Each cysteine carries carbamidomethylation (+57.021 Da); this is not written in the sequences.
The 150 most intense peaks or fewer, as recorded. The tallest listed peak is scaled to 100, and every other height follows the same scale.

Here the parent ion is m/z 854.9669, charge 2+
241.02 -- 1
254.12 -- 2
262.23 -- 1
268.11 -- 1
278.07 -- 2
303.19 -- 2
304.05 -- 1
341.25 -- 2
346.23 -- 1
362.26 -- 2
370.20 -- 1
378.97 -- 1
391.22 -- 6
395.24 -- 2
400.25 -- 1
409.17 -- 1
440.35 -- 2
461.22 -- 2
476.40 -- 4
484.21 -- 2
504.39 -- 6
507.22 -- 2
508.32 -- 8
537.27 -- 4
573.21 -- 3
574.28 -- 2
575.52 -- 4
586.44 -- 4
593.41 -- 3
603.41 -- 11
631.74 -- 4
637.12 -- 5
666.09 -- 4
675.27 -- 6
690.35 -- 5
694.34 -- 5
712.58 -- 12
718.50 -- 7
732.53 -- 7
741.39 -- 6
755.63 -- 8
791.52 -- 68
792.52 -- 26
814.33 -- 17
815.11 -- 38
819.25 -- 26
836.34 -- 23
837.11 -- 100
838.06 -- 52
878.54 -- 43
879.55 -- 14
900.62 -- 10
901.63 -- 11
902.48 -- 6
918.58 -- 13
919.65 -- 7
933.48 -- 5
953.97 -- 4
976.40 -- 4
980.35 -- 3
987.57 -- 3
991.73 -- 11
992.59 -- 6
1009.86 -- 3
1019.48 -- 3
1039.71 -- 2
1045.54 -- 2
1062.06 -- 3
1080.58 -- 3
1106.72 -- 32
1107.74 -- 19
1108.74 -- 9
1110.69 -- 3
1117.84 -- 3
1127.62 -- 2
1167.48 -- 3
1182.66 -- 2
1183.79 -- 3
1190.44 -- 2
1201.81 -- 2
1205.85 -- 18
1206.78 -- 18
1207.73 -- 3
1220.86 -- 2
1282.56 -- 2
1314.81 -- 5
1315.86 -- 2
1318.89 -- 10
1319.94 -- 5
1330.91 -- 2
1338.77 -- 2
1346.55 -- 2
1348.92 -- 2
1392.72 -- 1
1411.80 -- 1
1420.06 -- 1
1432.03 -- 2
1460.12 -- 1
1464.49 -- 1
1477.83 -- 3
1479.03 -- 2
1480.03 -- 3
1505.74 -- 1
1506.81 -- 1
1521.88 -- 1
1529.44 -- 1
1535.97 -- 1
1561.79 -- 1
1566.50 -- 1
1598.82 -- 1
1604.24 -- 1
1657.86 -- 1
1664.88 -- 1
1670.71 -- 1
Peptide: YNLLVDLSPSVLYGR
P(correct): 0.99
Modifications: none | Intensity explained: 47% | Bond coverage: 11 of 14 | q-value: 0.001 | Residues whose order the peaks leave open: Y1-N2, S10-V11, G14-R15
Assigned peaks:
b2: 278.07
b3: 391.22
a4: 476.40
b4: 504.39
y4: 508.32
a5: 575.52
b5-17: 586.44
b5: 603.41
a6: 690.35
y6: 694.34
b6: 718.50
y7: 791.52
y7+i: 792.52
b7-17: 814.33
y8: 878.54
y8+i: 879.55
b8-18: 900.62
b8-17: 901.63
b8-17+i: 902.48
b8: 918.58
b8+i: 919.65
y9: 991.73
y9+i: 992.59
y10: 1106.72
y10+i: 1107.74
b11-18: 1183.79
b11: 1201.81
y11: 1205.85
b12: 1314.81
b12+i: 1315.86
y12: 1318.89
y12+i: 1319.94
b13: 1477.83
b13+i: 1479.03

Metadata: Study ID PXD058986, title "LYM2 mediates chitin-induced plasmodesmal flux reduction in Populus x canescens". Organism(s): Populus tremula x Populus alba. Recorded for this sample: strain: INRA 717-1B4; material: leaf; extract: chitin bead affinity pull-down, SDS-PAGE gel slice in-gel tryptic digest. The proteins were cleaved with trypsin. The data come from LTQ Orbitrap Velos. Expect fragment mass errors of up to 0.5 m/z.